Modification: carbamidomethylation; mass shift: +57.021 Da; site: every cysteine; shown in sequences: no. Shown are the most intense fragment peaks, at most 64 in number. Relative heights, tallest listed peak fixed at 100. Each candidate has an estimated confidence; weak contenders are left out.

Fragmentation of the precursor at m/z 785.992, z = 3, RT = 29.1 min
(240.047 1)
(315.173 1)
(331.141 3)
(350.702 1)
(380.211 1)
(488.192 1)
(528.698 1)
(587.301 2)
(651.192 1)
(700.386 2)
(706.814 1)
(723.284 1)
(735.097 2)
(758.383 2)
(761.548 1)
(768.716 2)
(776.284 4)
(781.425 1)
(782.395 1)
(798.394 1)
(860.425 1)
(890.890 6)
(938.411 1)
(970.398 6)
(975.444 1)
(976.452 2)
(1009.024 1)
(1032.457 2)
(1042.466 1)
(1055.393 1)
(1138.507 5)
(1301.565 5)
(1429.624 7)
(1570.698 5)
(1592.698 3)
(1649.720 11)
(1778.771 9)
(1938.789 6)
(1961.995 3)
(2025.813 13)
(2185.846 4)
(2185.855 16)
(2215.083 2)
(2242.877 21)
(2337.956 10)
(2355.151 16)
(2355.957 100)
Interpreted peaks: b3 = 331.141 | y6²⁺ = 350.702 | y5 = 587.301 | y6 = 700.386 | y11-NH3²⁺ = 706.814 | y7 = 860.425 | y8 = 975.444 | b9 = 1055.393 | y9 = 1138.507 | y10 = 1301.565 | y11 = 1429.624 | y12 = 1592.698 | y13 = 1649.720 | y14 = 1778.771 | y15 = 1938.789 | y16 = 2025.813 | y17 = 2185.855 | y18 = 2242.877 | precursor = 2355.957
ID: IGCSCEGYQYYDCIHAGFR (prob. 99%)
Modified residues: only the fixed ones | Calculated monoisotopic mass: 2354.9507 Da | Share of listed intensity explained: 72% | Bond coverage: 14 of 18 | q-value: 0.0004 | Precursor neutral mass: 2354.954 Da | Order not shown by the fragments: H15-R19

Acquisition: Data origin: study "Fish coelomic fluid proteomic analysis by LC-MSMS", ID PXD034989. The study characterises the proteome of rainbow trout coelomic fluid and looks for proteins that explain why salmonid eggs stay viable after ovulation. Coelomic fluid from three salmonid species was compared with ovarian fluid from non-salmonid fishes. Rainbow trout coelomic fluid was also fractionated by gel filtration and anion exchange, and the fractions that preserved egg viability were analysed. The sample: organism: Oncorhynchus mykiss. The peptides result from digestion with trypsin. Measured on timsTOF Pro.